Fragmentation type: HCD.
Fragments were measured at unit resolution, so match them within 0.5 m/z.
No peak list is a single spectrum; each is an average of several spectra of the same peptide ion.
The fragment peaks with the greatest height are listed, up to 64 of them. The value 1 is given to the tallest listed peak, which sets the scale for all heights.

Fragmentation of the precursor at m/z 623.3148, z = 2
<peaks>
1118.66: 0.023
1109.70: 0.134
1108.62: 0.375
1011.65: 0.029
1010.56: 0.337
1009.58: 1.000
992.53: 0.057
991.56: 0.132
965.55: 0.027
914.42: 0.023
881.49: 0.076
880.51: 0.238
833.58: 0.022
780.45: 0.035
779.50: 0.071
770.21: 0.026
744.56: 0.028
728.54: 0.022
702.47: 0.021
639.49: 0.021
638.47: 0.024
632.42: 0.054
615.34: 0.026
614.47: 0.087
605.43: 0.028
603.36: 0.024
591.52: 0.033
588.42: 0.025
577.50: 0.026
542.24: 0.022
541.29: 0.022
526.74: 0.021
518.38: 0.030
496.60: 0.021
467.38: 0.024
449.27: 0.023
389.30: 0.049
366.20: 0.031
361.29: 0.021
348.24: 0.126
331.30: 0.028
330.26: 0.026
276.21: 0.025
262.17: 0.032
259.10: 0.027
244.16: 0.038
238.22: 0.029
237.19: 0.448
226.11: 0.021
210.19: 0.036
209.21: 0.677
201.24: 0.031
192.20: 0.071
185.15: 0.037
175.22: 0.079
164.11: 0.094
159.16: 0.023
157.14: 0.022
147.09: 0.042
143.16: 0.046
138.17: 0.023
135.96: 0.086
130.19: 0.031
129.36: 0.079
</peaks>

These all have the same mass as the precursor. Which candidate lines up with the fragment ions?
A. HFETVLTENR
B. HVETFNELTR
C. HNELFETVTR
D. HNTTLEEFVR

Option B. Looking at matched b and y ions, we get 5 for A, 14 for B, 5 for C and 3 for D.

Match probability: 99%
Labelled peaks: 157.14 (y1-18), 175.22 (y1), 209.21 (a2), 237.19 (b2), 276.21 (y2), 348.24 (b3-18), 366.20 (b3), 389.30 (y3), 449.27 (b4-18), 467.38 (b4), 518.38 (y4), 632.42 (y5), 728.54 (b6), 779.50 (y6), 780.45 (y6 iso1), 880.51 (y7), 881.49 (y7 iso1), 991.56 (y8-18), 1009.58 (y8), 1010.56 (y8 iso1), 1108.62 (y9), 1109.70 (y9 iso1)